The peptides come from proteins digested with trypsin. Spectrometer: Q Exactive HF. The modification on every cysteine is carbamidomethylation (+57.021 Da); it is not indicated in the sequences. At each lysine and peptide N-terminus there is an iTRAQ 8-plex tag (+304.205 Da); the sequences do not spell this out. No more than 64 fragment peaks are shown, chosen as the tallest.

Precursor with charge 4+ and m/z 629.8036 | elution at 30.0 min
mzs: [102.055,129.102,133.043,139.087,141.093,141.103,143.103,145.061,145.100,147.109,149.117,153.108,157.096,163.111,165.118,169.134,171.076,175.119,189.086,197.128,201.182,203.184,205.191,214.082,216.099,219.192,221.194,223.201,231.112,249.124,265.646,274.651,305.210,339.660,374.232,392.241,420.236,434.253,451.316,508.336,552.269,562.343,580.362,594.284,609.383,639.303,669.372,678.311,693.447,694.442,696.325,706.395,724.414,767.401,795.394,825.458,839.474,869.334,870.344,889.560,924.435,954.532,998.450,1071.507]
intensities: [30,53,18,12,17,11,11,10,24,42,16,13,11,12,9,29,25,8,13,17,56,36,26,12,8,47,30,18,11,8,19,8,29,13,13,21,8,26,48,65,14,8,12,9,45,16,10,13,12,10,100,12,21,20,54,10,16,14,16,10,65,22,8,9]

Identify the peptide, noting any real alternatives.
{"SCSGVEFSTSGSSNTDTGK": "99%"}

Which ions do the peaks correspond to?
451.32 → y1
508.34 → y2
609.38 → y3
724.41 → y4
825.46 → y5
392.24 → b1
552.27 → b2
639.30 → b3
696.33 → b4
795.39 → b5
924.44 → b6
1071.51 → b7
706.40 → y4-H2O
678.31 → b4-H2O
767.40 → a5
102.06 → immonium E
133.04 → immonium C(cam)
305.21 → whole tag

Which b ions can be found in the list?
b1, b2, b3, b4, b5, b6 and b7.